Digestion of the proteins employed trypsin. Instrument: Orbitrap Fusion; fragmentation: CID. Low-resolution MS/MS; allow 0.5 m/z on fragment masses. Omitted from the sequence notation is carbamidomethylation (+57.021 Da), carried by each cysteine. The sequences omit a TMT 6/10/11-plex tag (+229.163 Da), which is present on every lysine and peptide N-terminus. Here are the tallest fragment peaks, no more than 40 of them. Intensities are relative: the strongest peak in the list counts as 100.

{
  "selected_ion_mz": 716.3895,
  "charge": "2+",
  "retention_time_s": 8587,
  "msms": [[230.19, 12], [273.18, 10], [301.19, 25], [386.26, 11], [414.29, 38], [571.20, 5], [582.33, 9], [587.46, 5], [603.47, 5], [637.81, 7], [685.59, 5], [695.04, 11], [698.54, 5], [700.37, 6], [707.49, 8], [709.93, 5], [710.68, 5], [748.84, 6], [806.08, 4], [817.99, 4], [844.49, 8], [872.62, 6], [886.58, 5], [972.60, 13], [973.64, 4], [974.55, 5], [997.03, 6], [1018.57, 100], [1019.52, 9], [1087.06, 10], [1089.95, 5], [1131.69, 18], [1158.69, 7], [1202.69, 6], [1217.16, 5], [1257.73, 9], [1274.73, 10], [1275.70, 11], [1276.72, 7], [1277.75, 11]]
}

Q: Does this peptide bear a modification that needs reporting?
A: No.

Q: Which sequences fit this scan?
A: ALPAMMQWVR
Probability: 0.90

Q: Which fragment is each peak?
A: {"273.18": "a1", "301.19": "b1", "386.26": "a2", "414.29": "b2", "582.33": "b4", "707.49": "precursor-H2O 2+", "844.49": "b6", "972.60": "b7", "973.64": "b7 isotope", "1018.57": "y8", "1019.52": "y8 isotope", "1131.69": "y9", "1158.69": "b8", "1257.73": "b9"}

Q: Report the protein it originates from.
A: PI-PLC X domain-containing protein 3 (PLCXD3, Q63HM9), residues 272 to 281.